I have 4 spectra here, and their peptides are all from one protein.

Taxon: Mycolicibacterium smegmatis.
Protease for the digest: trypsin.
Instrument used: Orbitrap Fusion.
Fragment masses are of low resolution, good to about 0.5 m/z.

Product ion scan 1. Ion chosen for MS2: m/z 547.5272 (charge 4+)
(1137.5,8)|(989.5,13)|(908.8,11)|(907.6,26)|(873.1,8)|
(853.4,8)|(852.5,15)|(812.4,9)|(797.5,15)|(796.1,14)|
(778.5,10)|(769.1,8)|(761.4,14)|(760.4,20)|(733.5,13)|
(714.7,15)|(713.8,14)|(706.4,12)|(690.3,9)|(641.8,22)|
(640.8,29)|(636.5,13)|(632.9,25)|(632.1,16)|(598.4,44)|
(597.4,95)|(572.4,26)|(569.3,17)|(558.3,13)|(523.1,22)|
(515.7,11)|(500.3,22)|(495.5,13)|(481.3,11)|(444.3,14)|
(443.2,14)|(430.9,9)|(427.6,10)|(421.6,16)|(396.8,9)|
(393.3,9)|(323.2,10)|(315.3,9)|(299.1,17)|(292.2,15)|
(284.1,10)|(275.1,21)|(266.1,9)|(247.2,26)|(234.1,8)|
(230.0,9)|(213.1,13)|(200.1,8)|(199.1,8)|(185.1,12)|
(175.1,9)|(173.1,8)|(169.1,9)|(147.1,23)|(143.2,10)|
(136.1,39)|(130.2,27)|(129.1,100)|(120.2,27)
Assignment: KYPDKEGEPVHFYPGPAGAK, high, 99%
Fragment assignments:
120.2  Imm-F
129.1  y1-H2O
136.1  Imm-Y
147.1  y1
275.1  y3
292.2  b2
443.2  y5
500.3  y6
523.1  y10 2+ or b9 2+
572.4  y11 2+ or b10 2+
597.4  y7
598.4  y7 isotope
640.8  b11 2+
713.8  y14 2+
760.4  y8
778.5  y15 2+
796.1  b13 2+
873.1  b15 2+
907.6  y9

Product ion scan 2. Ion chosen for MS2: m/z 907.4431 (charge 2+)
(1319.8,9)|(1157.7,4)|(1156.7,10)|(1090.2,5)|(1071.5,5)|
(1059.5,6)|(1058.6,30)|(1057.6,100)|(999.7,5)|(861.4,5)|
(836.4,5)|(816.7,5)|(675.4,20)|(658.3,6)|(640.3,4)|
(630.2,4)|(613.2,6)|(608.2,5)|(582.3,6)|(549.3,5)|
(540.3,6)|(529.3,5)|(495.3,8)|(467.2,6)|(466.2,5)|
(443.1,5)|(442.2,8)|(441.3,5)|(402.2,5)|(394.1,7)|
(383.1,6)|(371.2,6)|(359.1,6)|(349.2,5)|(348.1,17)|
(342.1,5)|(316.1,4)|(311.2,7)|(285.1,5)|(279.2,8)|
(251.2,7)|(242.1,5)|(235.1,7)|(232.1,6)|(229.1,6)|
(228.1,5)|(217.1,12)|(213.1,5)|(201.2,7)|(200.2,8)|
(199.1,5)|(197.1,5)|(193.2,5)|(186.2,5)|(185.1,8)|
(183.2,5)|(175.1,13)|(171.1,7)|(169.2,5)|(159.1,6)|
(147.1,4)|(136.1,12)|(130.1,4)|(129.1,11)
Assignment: TDMFYVPVADVGATATR, high, 99%
Fragment assignments:
136.1  Imm-Y
175.1  y1
199.1  b2-H2O
217.1  b2
348.1  b3
467.2  a4
495.3  b4
529.3  y11 2+
630.2  a5
640.3  b5-H2O
675.4  y7
836.4  b7-H2O
861.4  y9
1057.6  y11
1058.6  y11 isotope
1156.7  y12
1157.7  y12 isotope
1319.8  y13

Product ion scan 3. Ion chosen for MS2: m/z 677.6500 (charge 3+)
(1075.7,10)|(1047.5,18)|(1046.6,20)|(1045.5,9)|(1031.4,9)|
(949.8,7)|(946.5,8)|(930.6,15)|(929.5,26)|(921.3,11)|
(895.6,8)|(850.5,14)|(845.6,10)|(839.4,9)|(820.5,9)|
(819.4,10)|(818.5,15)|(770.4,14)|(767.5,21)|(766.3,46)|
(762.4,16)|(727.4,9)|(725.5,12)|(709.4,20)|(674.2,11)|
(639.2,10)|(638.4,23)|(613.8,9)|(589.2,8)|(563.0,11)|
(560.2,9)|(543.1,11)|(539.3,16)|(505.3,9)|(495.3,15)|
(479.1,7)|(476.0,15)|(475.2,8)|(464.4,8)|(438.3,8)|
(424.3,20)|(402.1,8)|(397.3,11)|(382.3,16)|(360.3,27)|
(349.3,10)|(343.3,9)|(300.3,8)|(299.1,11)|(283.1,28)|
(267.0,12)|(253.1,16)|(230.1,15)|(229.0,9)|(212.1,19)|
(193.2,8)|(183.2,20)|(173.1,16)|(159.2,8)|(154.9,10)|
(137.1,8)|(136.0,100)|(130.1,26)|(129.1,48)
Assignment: AESHNWLTYYGAYDGKR, high, 99%
Fragment assignments:
136.0  Imm-Y
159.2  Imm-W
173.1  a2
183.2  b2-H2O
343.3  y3-NH3
360.3  y3
397.3  a4
475.2  y4
539.3  b5
638.4  y5
709.4  y6
725.5  b6
766.3  y7
929.5  y8
930.6  y8 isotope

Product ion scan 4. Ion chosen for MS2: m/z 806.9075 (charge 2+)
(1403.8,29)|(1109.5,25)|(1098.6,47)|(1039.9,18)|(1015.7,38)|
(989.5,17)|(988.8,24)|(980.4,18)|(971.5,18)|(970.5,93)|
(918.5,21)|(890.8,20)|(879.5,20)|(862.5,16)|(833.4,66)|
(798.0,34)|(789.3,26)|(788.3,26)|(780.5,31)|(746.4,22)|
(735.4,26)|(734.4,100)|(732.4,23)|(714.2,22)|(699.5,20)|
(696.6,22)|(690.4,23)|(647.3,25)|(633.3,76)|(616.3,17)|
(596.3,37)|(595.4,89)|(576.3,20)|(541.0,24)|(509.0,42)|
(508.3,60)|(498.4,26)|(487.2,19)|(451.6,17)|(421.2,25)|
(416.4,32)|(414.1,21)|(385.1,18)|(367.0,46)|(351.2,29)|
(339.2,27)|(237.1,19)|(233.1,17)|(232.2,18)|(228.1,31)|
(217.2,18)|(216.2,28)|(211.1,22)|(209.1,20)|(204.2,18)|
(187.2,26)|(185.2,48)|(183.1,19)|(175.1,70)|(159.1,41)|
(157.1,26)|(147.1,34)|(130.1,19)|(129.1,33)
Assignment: TNGELQHVTPFVDR, high, 99%
Fragment assignments:
157.1  y1-H2O
175.1  y1
216.2  b2
385.1  b4-NH3
498.4  b5-NH3
616.3  y5-NH3
633.3  y5
690.4  y12-H2O 2+
699.5  y12 2+
734.4  y6
735.4  y6 isotope
780.5  b7
798.0  precursor-H2O 2+
833.4  y7
879.5  b8
970.5  y8
971.5  y8 isotope
980.4  b9
1098.6  y9

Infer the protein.
PQQ-dependent dehydrogenase, methanol/ethanol family (MSMEI_3638, I7GAC1).

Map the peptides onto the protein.
AESHNWLTYYGAYDGKR (41-57), TNGELQHVTPFVDR (351-364), KYPDKEGEPVHFYPGPAGAK (380-399), TDMFYVPVADVGATATR (410-426).

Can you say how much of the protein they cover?
68 of 561 residues covered (12%).